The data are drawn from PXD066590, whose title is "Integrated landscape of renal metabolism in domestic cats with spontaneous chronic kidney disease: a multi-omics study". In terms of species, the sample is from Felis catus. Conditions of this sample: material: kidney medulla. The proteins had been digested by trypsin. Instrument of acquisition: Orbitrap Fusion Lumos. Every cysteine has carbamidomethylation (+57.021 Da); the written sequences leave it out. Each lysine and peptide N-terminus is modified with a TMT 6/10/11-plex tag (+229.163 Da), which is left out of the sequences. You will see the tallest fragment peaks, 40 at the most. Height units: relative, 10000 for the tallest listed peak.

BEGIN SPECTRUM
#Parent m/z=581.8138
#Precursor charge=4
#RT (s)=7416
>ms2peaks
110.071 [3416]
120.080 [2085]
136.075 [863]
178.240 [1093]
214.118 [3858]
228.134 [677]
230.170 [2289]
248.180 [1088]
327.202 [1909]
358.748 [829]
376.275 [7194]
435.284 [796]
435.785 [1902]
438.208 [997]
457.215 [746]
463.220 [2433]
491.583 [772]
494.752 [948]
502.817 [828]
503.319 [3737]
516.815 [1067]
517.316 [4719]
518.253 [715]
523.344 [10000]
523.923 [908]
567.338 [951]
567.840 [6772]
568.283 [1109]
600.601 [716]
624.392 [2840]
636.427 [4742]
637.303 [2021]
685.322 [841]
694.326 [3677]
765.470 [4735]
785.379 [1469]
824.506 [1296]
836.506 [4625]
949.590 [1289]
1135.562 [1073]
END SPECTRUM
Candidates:
  YEDHTIFHDISLTFK: 0.99
Modified residues: only the fixed ones
Elemental formula: C103[13C]8H164N22[15N]2O30
Calculated mass: 2323.2254 Da
Precursor error: +0.3 ppm
Intensity explained: 47%
Cleavages seen: 9 of 14
Precursor neutral mass: 2323.226 Da
Stretches of unproven order: Y1-D3, H4-T5, H8-D9, S11-L12
Ion assignments: {"376.275": "y1", "523.344": "y2", "624.392": "y3", "824.506": "y5", "637.303": "b3", "438.208": "b5++", "494.752": "b6++", "1135.562": "b7", "568.283": "b7++", "694.326": "b9++", "463.220": "b9+++", "685.322": "b9-H2O++", "785.379": "b11-H2O++", "110.071": "immonium H", "120.080": "immonium F", "136.075": "immonium Y", "230.170": "intact tag"}